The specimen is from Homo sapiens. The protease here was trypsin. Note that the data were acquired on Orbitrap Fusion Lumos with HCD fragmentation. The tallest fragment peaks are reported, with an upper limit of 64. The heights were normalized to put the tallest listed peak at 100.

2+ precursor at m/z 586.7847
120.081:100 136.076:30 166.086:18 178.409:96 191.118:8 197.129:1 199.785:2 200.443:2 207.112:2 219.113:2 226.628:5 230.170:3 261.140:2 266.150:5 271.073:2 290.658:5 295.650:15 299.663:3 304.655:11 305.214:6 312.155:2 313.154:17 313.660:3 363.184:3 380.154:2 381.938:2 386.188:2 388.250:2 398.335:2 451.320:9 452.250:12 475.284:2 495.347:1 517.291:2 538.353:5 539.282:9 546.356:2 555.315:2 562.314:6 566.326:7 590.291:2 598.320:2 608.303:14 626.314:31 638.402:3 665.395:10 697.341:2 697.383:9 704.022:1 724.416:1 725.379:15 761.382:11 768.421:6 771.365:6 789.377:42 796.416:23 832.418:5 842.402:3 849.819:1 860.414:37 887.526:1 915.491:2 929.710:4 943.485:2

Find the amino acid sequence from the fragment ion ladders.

Since the precursor at m/z 586.7847 has charge 2+, its neutral mass is 1171.555 Da.

b series, read from the N-terminus, beginning at a proton (1.007):
b1 452.250: +451.243 = M(+15.99) with the terminal +304.21
b2 539.282: +87.032 = S
b3 626.314: +87.032 = S
b4 789.377: +163.063 = Y
b5 860.414: +71.037 = A
The last b ion falls 294.14 short of MH+ minus water, which corresponds to perhaps F + F

The steps fix [+304.2071]-M[+15.9949]SSYA[294.14], where a mass stands for residues that they leave open.

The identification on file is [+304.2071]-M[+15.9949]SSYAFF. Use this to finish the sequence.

FF accounts for the 294.14 gap (calc. 294.137).
Peptide mass: 1171.554 Da (calculated).

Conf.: confident
Annotated peaks: F immonium (120.081) | Y immonium (136.076) | y1 (166.086) | internal AF-28 (191.118) | internal AF (219.113) | tag ion (305.214) | y2 (313.154) | b1 (452.250) | b2-64 (475.284) | b2 (539.282) | b3-64 (562.314) | a3 (598.320) | b3-18 (608.303) | b3 (626.314) | b4-64 (725.379) | a4 (761.382) | b4-18 (771.365) | b4 (789.377) | b5-64 (796.416) | a5 (832.418) | b5-18 (842.402) | b5 (860.414) | b6-64 (943.485)